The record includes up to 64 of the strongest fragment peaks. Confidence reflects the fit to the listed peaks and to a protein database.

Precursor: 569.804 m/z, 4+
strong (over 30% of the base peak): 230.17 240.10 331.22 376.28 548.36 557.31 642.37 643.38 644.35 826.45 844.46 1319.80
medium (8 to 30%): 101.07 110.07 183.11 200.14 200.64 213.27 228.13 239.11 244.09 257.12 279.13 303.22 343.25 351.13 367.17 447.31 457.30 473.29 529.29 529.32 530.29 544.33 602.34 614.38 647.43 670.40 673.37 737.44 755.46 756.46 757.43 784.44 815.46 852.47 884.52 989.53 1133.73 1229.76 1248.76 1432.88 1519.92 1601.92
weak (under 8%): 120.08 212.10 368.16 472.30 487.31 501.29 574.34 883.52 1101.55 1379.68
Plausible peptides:
  (tmt)-TPELNLDQFHDK(tmt)TPY (prob. 99%)
PTMs: a TMT 6/10/11-plex tag on the N-terminus and a TMT 6/10/11-plex tag on K12
Molecular formula: C98[13C]8H160N22[15N]2O31
Monoisotopic mass: 2275.1890 Da
Matched intensity: 34%
Cleavages seen: 9 of 14
Organism: Homo sapiens
Observed mass: 2275.187 Da
Stretches of unproven order: P2-E3, D7-F9, K12-T13, P14-Y15
Assignments: 101.07: immonium Q, 110.07: immonium H, 120.08: immonium F, 230.17: cleaved tag, 279.13: y2, 303.22: a1, 331.22: b1, 529.32: a3, 557.31: b3, 574.34: internal DK(tmt)T, 670.40: b4, 737.44: y4, 784.44: b5, 852.47: y5, 989.53: y6, 1379.68: y9

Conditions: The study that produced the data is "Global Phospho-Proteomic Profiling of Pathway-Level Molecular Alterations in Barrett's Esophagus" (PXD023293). Sampled organism(s): Homo sapiens. Experimental condition: material: esophageal biopsy; multiplexed: Barrett's esophagus, paired adjacent normal and non-Barrett's control biopsies. Peptides were generated by digestion with trypsin. The measurements were made on Q Exactive HF-X. These are deconvoluted peaks, so an ion of higher charge, the precursor included, can appear at its 1+ m/z.